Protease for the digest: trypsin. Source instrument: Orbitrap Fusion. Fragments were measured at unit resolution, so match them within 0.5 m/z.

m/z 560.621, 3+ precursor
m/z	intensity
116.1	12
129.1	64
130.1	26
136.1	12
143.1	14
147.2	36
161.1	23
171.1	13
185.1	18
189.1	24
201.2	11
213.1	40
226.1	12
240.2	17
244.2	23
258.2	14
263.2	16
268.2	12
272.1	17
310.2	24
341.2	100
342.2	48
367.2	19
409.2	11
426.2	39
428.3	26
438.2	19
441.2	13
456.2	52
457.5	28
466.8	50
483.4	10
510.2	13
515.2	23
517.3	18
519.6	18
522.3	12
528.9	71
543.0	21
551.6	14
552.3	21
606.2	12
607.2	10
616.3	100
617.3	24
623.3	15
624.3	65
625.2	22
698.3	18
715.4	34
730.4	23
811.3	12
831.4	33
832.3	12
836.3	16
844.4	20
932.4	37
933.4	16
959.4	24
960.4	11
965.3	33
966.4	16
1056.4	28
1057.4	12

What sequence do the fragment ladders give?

A neutral mass of 1678.841 Da follows from the precursor at m/z 560.621 with charge 3+.

y ladder (C-terminus first), start = water + proton (19.018):
y1 147.2: +128.2 = K/Q
y2 244.2: +97.0 = P
y3 341.2: +97.0 = P
y4 428.3: +87.1 = S
y5 515.2: +86.9 = S
y6 616.3: +101.1 = T
y7 715.4: +99.1 = V
y8 844.4: +129.0 = E
y9 959.4: +115.0 = D
y10 1056.4: +97.0 = P
Remaining mass between the last y ion and MH+: 623.4 = an unassigned stretch

b ions, from the N-terminus, starting at a proton (1.007):
b? 456.2: +455.2 = an unassigned stretch
b? 624.3: +168.1 = a gap, perhaps A + P
b? 836.3: +212.0 = a gap, perhaps D + P, or L/I + V
b? 965.3: +129.0 = E

The steps fix (455.2 Da)(168.1 Da)PDEVTSSPP(K/Q), where a mass stands for residues that they leave open.

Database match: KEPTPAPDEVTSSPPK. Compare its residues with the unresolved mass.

455.2: KEPT, 455.238 by calculation
168.1: PA, 168.090 by calculation
Calculated mass 1678.841 Da; observed 1678.841 Da.

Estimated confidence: 0.99
Peak identities:
| m/z | ion |
|---|---|
| 147.2 | y1+ +K |
| 244.2 | y2+ +P |
| 341.2 | y3+ +P |
| 171.1 | y3++ |
| 428.3 | y4+ +S |
| 515.2 | y5+ +S |
| 616.3 | y6+ +T |
| 715.4 | y7+ +V |
| 844.4 | y8+ +E |
| 959.4 | y9+ +D |
| 1056.4 | y10+ +P |
| 528.9 | y10++ |
| 456.2 | b4+ |
| 624.3 | b6+ +PA |
| 836.3 | b8+ +PD |
| 965.3 | b9+ +E |
| 483.4 | b9++ |
| 129.1 | y1-H2O+ |
| 226.1 | y2-H2O+ |
| 698.3 | y7-NH3+ |
| 438.2 | b4-H2O+ |
| 258.2 | b2+ or y5++ |
| 617.3 | y6+ isotope |
| 625.2 | b6+ isotope |
| 960.4 | y9+ isotope |
| 966.4 | b9+ isotope |
| 1057.4 | y10+ isotope |